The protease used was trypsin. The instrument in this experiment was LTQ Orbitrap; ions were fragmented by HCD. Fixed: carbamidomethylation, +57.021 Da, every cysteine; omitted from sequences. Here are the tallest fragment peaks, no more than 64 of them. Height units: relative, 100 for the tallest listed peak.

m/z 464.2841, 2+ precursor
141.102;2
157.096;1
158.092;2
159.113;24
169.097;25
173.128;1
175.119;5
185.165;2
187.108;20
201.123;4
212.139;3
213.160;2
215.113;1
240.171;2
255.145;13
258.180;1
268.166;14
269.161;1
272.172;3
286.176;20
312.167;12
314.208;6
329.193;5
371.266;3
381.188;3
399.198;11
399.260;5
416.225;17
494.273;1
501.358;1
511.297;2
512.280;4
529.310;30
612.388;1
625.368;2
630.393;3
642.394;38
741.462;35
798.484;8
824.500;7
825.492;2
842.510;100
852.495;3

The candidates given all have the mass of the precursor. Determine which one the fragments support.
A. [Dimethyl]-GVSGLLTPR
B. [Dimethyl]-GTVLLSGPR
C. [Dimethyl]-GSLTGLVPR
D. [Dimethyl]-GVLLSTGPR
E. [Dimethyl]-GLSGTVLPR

B, i.e. [Dimethyl]-GTVLLSGPR.

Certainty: 90%
Peak identities:
y1	175.119
y2	272.172
y3	329.193
y4	416.225
y5	529.310
y6	642.394
y7	741.462
y8	842.510
b2	187.108
b3	286.176
b4	399.260
y1-NH3	158.092
y2-NH3	255.145
y3-NH3	312.167
y4-NH3	399.198
y5-H2O	511.297
y5-NH3	512.280
y6-NH3	625.368
y8-H2O	824.500
b2-H2O	169.097
b3-H2O	268.166
a2	159.113
a3	258.180
a4	371.266
internal-TV-CO	173.128
internal-VL-CO	185.165
internal-TV	201.123
internal-VL	213.160
internal-TVL	314.208